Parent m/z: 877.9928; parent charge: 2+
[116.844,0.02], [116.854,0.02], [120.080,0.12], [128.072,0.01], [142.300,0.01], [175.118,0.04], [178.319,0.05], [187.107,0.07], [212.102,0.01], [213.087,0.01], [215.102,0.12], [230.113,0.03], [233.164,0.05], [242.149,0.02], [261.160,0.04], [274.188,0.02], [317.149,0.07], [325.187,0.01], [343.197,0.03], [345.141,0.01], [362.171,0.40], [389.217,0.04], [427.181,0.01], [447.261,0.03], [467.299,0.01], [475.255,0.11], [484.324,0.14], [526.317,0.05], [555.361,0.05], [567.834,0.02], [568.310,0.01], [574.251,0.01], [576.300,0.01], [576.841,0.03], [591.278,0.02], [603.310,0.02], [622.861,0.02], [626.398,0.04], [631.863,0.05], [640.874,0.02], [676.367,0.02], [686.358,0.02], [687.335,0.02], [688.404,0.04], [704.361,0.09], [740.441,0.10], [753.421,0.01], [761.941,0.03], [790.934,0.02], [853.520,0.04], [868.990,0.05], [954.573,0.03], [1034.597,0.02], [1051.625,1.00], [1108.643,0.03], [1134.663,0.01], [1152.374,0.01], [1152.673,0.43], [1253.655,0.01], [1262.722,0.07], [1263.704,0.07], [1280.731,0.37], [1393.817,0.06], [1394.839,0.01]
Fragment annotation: 175.118 y1; 274.188 y2; 484.324 y4; 555.361 y5; 626.398 y6; 740.441 y7; 853.520 y8; 954.573 y9; 1051.625 y10; 526.317 y10^2; 1152.673 y11; 576.841 y11^2; 1280.731 y12; 640.874 y12^2; 1393.817 y13; 215.102 b2; 362.171 b3; 475.255 b4; 603.310 b5; 704.361 b6; 467.299 y4-NH3; 1034.597 y10-NH3; 1134.663 y11-H2O; 567.834 y11-H2O^2; 1262.722 y12-H2O; 1263.704 y12-NH3; 631.863 y12-H2O^2; 688.404 y13-H2O^2; 761.941 y14-H2O^2; 687.335 b6-NH3; 1253.655 b12-H2O; 187.107 a2; 447.261 a4; 676.367 a6; 868.990 precursor-H2O^2; 212.102 QT-H2O internal; 230.113 QT internal; 233.164 FI-CO internal; 242.149 IQ internal; 261.160 FI internal; 325.187 IQT-H2O internal; 343.197 IQT internal; 389.217 FIQ internal; 568.310 PTLNAA internal; 120.080 imm. F
Matches: {"DVFIQTPTLNAAPIVR": "99%"}
PTMs: none; Chemical formula: C80H131N21O23; Error: -0.9 ppm; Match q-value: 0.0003; Order not shown by the fragments: D1-V2, P13-I14

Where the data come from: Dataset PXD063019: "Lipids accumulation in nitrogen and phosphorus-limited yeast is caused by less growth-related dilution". The study covers Yarrowia lipolytica and Rhodotorula toruloides. Proteins were proteolysed with trypsin. The peptide ions were fragmented by HCD.